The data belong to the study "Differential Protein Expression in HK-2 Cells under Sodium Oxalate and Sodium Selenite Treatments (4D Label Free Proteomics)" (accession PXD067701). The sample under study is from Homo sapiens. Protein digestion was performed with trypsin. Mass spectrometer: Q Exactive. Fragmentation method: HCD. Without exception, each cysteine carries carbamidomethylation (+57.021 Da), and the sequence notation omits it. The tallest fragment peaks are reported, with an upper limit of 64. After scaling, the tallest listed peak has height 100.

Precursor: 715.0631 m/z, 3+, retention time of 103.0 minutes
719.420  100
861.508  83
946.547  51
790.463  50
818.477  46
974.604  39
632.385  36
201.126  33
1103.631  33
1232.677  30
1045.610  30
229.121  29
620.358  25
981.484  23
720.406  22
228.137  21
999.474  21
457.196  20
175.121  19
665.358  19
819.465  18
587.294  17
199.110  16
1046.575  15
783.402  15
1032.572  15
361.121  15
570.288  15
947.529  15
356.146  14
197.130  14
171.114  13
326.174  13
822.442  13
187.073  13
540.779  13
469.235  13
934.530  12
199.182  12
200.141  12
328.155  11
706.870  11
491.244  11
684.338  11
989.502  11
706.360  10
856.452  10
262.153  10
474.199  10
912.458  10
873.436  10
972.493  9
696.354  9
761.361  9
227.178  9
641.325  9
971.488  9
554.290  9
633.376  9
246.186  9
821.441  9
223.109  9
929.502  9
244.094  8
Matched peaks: y(1) +R at 175.12 | y(2) +S at 262.15 | y(6) at 632.39 | y(7) +S at 719.42 | y(8) +V at 818.48 | y(9) +Q at 946.55 | y(10) +V at 1045.61 | b(2) +IL at 227.18 | b(5) +CEA at 587.29 | b(6) +P at 684.34 | b(7) +V at 783.40 | b(8) +E at 912.46 | b(9) +S at 999.47 | y(9)-17 at 929.50 | b(9)-18 at 981.48 | a(2) at 199.18 | internal PVE at 326.17 | internal CEA at 361.12
Best match: ILCEAPVESVVQVSGTVISR
Reliability: very high, 99%
Not ruled out: -
Modified residues: only the fixed ones
Chemical formula: C92H159N25O31S
Mass error: +14.9 ppm
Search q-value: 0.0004
Observed mass: 2142.167 Da